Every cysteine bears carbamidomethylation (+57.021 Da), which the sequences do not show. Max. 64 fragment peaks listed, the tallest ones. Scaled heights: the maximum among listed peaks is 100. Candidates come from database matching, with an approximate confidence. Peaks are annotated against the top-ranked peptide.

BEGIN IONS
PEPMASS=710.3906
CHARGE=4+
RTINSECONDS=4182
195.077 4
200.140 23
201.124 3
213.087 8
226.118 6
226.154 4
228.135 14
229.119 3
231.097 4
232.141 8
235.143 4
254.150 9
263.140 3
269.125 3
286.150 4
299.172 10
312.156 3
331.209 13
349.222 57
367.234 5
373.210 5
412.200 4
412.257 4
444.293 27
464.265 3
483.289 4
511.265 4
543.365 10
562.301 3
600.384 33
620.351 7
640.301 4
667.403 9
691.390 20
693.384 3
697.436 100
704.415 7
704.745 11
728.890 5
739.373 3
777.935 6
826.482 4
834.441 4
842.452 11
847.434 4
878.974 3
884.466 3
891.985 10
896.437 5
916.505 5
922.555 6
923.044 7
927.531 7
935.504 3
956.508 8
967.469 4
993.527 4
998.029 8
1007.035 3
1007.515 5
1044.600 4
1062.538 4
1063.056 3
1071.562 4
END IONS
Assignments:
  232.141 y2 +GR
  331.209 y3 +V
  444.293 y4 +L
  543.365 y5 +V
  600.384 y6 +G
  697.436 y7 +P
  349.222 y7++
  826.482 y8 +E
  927.531 y9 +T
  464.265 y9++
  228.135 b2 +NI
  299.172 b3 +A
  412.257 b4 +L
  483.289 b5 +A
  620.351 b6 +H
  691.390 b7 +A
  916.505 b9 +PQ
  1044.600 b10 +K
  777.935 b14++
  842.452 b15++ +E
  891.985 b16++ +V
  956.508 b17++ +E
  1007.035 b18++ +T
  1071.562 b19++ +E
  998.029 b18-H2O++
  1062.538 b19-H2O++
  200.140 a2
  201.124 internal-VE-CO
  213.087 internal-ET-H2O
  226.118 internal-PQ
  226.154 internal-KP
  229.119 internal-VE
  231.097 internal-ET
  254.150 internal-PGV
  367.234 internal-PGVL
  412.200 internal-PQW
  511.265 internal-PQWV
  739.373 internal-PQWVEV
Shortlist:
* NIALAHAPQKPQWVEVETEPGVLVGR (very high)
Mods: none
Chemical formula: C128H204N36O37
Monoisotopic mass: 2837.5188 Da
Mass error: +5.1 ppm
Explained intensity: 79%
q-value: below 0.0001
Source protein: Histidinol dehydrogenase (hisD, Q1D4L9)
Species: Myxococcus xanthus

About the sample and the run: The material is from Myxococcus xanthus DK 1622. The study asks how PilY1 and four minor pilins contribute to type IVa pilus extension in Myxococcus xanthus. Label-free proteomics was used on whole-cell extracts of cells grown on CTT agar and on pull-downs of tagged PilY1.3 or PilW3 against tagged GFP controls, to find interaction partners within the pilus machine. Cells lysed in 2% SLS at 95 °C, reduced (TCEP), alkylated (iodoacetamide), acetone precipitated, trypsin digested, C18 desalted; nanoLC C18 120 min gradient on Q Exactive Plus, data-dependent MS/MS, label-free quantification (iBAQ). The sample: strain: DK1622 derivative. Protease for the digest: trypsin.